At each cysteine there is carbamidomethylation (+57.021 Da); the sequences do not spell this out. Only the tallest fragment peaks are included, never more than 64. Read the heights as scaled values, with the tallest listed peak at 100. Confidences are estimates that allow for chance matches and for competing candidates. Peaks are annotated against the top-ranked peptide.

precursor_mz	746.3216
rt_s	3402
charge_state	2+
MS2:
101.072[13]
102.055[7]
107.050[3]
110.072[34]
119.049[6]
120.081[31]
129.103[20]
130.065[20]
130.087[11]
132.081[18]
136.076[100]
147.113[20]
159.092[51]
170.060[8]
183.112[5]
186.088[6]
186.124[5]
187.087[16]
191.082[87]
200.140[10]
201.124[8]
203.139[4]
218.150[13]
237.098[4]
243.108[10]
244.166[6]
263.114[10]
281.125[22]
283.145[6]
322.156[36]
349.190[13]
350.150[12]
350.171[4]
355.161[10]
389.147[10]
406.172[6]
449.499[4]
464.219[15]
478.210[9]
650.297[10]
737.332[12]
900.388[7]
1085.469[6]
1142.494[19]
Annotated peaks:
136.076,imm Y
159.092,imm W
322.156,a2
129.103,y1-H2O
147.113,y1
1142.494,y10
464.219,y4
101.072,imm Q
349.190,y3
218.150,y2
350.150,b2
737.332,y6
130.087,y1-NH3
389.147,int. SWD
243.108,int. GGQ
650.297,y5
200.140,y2-H2O
201.124,y2-NH3
900.388,y7
186.088,int. GQ
1085.469,y9
406.172,int. GGQY
Possible peptides:
1. YWGGQYSWDMAK [99%]
PTMs: none | Calculated monoisotopic mass: 1490.6289 Da | Explained intensity: 56% | Backbone bonds with an ion: 9 of 11 | From protein: Fibrinogen beta chain (FGB, F6PH38) | Position in protein: 451-462 | Observed mass: 1490.629 Da | Order taken from the database: Y1-W2, G4-Q5

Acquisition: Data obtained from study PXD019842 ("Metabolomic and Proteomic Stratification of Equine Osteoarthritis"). Species sampled: Equus caballus. Protein digestion was performed with trypsin. Measurements were performed with Q Exactive as the instrument.